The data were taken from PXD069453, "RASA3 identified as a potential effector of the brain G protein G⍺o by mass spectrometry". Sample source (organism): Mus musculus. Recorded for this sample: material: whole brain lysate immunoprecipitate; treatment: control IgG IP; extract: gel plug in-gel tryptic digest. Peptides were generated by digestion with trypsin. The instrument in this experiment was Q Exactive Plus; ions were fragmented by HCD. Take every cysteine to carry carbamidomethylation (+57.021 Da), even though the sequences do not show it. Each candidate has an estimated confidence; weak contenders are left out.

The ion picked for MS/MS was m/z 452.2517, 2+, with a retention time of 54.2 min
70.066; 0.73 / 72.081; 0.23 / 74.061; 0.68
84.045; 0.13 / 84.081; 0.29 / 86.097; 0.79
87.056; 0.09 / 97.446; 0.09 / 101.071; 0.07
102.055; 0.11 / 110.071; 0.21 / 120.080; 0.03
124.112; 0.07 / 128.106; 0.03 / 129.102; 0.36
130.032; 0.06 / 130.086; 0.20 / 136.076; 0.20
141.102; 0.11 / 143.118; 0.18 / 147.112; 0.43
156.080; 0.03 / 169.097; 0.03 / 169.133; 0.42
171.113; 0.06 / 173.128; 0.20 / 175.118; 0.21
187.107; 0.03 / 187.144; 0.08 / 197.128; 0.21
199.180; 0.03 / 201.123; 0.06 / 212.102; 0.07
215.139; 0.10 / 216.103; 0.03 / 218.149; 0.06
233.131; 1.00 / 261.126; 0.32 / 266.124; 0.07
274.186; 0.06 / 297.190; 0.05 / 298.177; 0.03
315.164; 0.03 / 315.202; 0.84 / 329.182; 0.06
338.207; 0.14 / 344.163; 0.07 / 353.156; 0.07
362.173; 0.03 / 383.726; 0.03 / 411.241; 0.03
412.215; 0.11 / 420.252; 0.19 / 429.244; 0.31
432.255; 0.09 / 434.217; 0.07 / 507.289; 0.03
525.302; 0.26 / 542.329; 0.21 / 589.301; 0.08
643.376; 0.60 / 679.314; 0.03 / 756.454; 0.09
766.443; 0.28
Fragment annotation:
y1 +K	147.112
y2 +A	218.149
y3 +P	315.202
y4 +N	429.244
y5 +I	542.329
y6 +T	643.376
y7 +L	756.454
b2 +M(+15.99)L	261.126
b3 +T	362.173
b5 +IN	589.301
y1-H2O	129.102
y1-NH3	130.086
y2-NH3	201.123
y3-H2O	297.190
y3-NH3	298.177
y4-NH3	412.215
y5-NH3	525.302
b2-CH4SO	197.128
b3-H2O	344.163
a2	233.131
parent-CH4SO²⁺	420.252
int(PA-CO)	141.102
int(PA)	169.097
int(LT-CO)	187.144
int(NP)	212.102
int(LT)	215.139
int(TIN)	329.182
immonium P	70.066
immonium T	74.061
immonium K-NH3	84.081
immonium L/I	86.097
immonium N	87.056
Top hit: M(+15.99)LTINPAK
Probability correct: 0.99
Modified residues: oxidation on M1
Elemental formula: C39H70N10O12S
Monoisotopic mass: 902.4895 Da
Precursor error: -0.8 ppm
Matched intensity: 72%
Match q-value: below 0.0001
Residues the ladder does not order: none